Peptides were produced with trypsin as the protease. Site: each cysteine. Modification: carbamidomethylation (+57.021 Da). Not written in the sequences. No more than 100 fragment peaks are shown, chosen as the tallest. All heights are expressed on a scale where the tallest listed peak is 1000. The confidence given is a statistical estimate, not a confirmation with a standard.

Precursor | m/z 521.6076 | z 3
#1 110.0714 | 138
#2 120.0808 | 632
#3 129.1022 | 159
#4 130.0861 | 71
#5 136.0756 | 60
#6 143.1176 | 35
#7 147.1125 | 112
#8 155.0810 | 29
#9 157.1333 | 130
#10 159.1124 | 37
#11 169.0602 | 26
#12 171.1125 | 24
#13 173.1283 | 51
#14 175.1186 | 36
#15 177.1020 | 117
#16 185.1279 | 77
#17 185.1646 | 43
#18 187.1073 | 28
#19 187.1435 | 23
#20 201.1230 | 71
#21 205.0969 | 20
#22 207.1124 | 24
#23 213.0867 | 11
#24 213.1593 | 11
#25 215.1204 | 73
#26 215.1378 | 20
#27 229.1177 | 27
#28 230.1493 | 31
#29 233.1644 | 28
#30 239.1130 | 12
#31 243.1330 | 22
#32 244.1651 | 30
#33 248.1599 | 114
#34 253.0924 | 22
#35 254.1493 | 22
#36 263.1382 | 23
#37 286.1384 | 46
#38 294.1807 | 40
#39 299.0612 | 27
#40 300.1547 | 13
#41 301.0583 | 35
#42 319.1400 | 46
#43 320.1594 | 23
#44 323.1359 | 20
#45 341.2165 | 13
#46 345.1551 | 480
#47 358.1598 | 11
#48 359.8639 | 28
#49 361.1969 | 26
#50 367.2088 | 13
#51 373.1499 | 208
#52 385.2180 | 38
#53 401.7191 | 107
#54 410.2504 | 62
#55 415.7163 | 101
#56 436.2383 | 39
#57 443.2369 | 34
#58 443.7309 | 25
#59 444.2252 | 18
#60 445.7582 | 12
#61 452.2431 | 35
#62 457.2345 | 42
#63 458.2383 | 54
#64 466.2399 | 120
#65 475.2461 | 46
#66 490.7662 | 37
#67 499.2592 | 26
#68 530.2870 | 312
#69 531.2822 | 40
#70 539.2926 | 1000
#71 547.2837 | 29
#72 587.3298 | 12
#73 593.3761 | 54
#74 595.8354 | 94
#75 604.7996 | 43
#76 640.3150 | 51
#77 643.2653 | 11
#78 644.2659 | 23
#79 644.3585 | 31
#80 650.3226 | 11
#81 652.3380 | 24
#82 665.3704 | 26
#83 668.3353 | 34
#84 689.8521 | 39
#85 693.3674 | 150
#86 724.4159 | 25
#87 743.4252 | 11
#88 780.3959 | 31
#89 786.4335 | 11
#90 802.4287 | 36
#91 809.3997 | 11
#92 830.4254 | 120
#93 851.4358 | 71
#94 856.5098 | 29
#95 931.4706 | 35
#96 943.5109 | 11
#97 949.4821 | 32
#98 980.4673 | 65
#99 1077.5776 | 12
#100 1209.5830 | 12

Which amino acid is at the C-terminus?
Lysine [K].

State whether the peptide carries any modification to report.
Yes, record cyclisation to pyroglutamate on the N-terminus.

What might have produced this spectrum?
(pyro)-QGGFIPGVRPGEHTK
Est. probability: 99%
Alternatives: nothing close

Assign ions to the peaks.
147.1125 is y1, 248.1599 is y2, 385.2180 is y3, 668.3353 is y6, 490.7662 is y9++, 1077.5776 is y10, 539.2926 is y10++, 595.8354 is y11++, 169.0602 is b2, 373.1499 is b4, 129.1022 is y1-H2O, 130.0861 is y1-NH3, 230.1493 is y2-H2O, 367.2088 is y3-H2O, 650.3226 is y6-H2O, 530.2870 is y10-H2O++, 345.1551 is a4, 155.0810 is internal PG, 177.1020 is internal GF-CO, 205.0969 is internal GF, 239.1130 is internal HT, 254.1493 is internal PGV, 410.2504 is internal PGVR, 110.0714 is immonium H, 120.0808 is immonium F

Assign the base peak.
You are looking at y10++ at m/z 539.2926, which corresponds to the last 10 residues (PGVRPGEHTK), charge 2+.